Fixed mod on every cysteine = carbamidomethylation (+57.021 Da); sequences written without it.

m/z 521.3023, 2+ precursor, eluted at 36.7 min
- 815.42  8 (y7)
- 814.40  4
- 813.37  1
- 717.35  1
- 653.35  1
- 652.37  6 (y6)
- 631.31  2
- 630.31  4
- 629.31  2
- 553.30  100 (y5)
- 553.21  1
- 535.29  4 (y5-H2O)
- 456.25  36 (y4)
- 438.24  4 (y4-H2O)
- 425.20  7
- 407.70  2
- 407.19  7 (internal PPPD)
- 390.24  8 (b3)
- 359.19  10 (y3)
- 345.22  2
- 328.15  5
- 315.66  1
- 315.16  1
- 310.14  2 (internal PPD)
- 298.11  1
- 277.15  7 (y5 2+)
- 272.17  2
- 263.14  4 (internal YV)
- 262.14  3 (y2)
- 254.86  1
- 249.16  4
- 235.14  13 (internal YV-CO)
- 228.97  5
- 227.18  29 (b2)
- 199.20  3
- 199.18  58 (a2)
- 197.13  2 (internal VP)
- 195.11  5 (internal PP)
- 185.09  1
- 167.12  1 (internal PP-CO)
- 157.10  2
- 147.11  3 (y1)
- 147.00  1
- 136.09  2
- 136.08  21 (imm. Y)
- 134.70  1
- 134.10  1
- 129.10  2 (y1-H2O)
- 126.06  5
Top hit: LIYVPPPDK
Estimated confidence: 90%
Not ruled out: IIYVPPPDK (confidence 10%)
Mass alone cannot separate the I and L versions.
Modified residues: none; Molecular formula: C51H80N10O13; Monoisotopic mass: 1040.5906 Da; Mass error: -0.6 ppm; Matched intensity: 84%; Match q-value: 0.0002

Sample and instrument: Sample conditions: organism: Metallosphaera javensis; material: whole cells; treatment: none (host monoculture). The digest was prepared with trypsin. Mass spectrometer: Orbitrap Exploris 480. Fragmentation method: HCD.